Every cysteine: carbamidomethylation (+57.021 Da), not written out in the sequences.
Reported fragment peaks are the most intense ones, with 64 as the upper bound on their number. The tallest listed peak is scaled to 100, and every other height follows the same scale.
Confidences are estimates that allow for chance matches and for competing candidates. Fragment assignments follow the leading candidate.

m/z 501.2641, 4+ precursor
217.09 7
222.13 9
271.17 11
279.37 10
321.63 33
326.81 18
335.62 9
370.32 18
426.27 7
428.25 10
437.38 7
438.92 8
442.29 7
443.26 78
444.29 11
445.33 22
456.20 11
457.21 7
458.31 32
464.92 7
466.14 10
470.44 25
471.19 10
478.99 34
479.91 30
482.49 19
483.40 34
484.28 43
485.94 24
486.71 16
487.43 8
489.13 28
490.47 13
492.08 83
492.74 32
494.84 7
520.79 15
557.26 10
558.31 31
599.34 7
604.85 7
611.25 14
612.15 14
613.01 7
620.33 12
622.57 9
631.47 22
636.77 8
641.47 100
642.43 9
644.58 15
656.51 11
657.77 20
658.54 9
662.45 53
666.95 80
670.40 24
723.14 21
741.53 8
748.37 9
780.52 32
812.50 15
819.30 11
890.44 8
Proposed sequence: none found
Measured neutral mass: 2001.027 Da

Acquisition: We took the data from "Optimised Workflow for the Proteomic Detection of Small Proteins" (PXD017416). The material is from Bacillus subtilis subsp. subtilis str. 168. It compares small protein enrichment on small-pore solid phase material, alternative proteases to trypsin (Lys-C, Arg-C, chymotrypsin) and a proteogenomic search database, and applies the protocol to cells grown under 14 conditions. The sample: strain: 168 trp+; material: cells; extract: Lys-C digest; method: LTQ Orbitrap Elite, CID. The protease here was trypsin. The experiment used CID for fragmentation. Fragment masses are of low resolution, good to about 0.5 m/z.